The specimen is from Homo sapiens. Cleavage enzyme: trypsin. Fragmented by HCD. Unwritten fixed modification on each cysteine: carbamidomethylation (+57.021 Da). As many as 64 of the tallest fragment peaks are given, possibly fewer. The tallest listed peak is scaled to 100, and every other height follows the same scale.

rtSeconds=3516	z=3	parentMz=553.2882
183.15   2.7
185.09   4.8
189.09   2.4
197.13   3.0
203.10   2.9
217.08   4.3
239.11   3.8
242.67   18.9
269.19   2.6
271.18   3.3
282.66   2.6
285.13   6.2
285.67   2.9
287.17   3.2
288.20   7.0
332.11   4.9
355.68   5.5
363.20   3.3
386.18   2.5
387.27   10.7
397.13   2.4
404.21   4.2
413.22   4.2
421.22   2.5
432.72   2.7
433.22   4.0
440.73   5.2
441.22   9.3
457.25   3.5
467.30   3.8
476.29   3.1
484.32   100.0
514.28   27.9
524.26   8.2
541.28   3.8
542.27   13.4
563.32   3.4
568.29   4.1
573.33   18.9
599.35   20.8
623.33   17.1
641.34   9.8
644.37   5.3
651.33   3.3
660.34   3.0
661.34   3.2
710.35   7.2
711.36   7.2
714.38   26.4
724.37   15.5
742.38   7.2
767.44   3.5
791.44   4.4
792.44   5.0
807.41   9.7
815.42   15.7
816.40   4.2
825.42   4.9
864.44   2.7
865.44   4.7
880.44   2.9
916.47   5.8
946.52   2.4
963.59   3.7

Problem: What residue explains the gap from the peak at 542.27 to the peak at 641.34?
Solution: Peak-to-peak difference 99.07; matches valine (V), residue mass 99.07.

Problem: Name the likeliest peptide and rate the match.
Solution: [Carbamyl]-IFHTVTTTDDPVIR
Probability: 99%
Close rivals: nothing close

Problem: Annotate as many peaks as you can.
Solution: 185.09: internal TT-H2O | 189.09: internal TD-CO | 197.13: internal PV | 203.10: internal TT | 217.08: internal TD | 239.11: internal HT | 242.67: y4++ | 271.18: y2-NH3 | 285.13: internal FH | 288.20: y2 | 332.11: internal TDD | 386.18: internal FHT | 387.27: y3 | 413.22: b7-H2O++ | 441.22: b3 | 467.30: y4-NH3 | 484.32: y4 | 524.26: b4-H2O | 542.27: b4 | 599.35: y5 | 623.33: b5-H2O | 641.34: b5 | 714.38: y6 | 724.37: b6-H2O | 742.38: b6 | 815.42: y7 | 825.42: b7-H2O | 916.47: y8

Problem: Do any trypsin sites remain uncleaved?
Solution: Count: 0.

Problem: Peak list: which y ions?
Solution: y2, y3, y4, y5, y6, y7 and y8.

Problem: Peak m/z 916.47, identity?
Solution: The ion at m/z 916.47 is y8, corresponding to the last 8 residues (TTDDPVIR), charge 1+.